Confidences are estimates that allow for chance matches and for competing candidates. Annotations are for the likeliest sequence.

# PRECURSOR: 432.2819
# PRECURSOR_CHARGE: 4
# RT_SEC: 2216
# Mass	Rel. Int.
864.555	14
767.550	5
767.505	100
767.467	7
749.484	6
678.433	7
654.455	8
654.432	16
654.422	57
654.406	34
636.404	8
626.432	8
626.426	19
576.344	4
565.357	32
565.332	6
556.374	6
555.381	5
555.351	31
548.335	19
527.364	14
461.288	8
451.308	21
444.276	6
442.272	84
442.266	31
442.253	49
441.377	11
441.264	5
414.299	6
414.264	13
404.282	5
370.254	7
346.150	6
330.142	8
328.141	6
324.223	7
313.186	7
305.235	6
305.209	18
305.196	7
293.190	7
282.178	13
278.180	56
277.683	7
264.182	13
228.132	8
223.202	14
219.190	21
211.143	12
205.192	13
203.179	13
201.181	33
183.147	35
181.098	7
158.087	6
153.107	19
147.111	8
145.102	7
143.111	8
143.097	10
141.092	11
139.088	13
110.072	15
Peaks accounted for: 565.357 [y2]; 678.433 [y3]; 749.484 [y4]; 442.272 [b1]; 555.351 [b2]; 278.180 [b2^2]; 654.422 [b3]; 767.505 [b4]; 864.555 [b5]; 548.335 [y2-NH3]; 636.404 [b3-H2O]; 527.364 [a2]; 626.432 [a3]; 183.147 [internal LP-CO]; 211.143 [internal LP]; 228.132 [internal LN]; 282.178 [internal PIA]; 110.072 [immonium H]; 305.209 [intact tag]
Peptide call: (+304.21)-HLVLPIALNK(+304.21)
Match probability: 99%
Formula: C67[13C]14H140N20[15N]2O18
Calculated mass: 1725.1126 Da
Mass error: -8.2 ppm
Protein match: Integrator complex subunit 14 (INTS14, A0ABI7Y881)
Residues: 271-280
Stretches of unproven order: N9-K10

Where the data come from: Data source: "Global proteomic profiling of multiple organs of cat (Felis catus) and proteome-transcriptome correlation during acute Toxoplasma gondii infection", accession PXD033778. Organism: Felis catus. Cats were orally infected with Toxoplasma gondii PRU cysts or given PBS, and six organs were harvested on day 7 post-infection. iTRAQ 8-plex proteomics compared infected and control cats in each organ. Recorded for this sample: time: 7 days post-infection. Digestion protease: trypsin. The peptides were measured on TripleTOF 5600.